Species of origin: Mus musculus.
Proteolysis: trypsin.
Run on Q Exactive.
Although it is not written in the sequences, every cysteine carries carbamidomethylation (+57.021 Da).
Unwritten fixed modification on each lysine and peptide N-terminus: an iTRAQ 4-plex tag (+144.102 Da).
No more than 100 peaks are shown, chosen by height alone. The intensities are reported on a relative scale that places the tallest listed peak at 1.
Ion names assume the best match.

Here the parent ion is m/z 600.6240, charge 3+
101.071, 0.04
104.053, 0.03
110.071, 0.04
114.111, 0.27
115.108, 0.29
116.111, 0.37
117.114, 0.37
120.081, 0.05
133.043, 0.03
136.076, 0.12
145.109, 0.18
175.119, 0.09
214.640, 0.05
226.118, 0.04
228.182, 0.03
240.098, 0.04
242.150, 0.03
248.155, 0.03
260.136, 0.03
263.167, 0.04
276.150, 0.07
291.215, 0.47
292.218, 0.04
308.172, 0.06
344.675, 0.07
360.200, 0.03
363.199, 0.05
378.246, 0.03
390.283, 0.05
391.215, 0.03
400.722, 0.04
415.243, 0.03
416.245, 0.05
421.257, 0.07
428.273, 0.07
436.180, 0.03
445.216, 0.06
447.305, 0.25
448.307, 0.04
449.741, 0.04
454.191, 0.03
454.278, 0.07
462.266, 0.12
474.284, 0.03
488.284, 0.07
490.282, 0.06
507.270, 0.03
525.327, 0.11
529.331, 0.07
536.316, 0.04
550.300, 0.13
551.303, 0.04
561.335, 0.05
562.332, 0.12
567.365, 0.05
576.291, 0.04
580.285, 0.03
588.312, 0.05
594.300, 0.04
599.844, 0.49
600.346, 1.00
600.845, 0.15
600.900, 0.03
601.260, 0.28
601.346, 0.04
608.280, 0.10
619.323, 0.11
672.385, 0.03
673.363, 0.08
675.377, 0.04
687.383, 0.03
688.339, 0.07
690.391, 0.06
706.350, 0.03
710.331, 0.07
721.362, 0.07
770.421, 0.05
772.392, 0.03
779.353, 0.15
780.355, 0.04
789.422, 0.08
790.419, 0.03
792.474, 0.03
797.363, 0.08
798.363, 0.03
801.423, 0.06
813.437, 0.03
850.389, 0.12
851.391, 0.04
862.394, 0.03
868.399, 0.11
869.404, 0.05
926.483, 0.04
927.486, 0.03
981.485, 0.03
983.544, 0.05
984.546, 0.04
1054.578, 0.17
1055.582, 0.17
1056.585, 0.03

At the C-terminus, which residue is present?
Arginine, symbol R.

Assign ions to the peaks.
y1 +R at 175.119 | y3 +ST at 363.199 | y4 +V at 462.266 | y5 +V at 561.335 | y6 +N at 675.377 | y7 +N at 789.422 | b2 +M(+15.99)V at 391.215 | b3 +V at 490.282 | b4 +E at 619.323 | b5 +C at 779.353 | y7-NH3 at 772.392 | b6-H2O at 862.394 | immonium M at 104.053 | immonium C(cam) at 133.043 | tag ion at 145.109 | reporter at 114.111 | reporter at 115.108 | reporter at 116.111 | reporter at 117.114 | b5 isotope at 780.355 | y7 isotope at 790.419

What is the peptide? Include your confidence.
#1 M(+15.99)VVECTMNNVVSTR (strong)

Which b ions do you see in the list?
b2, b3, b4 and b5.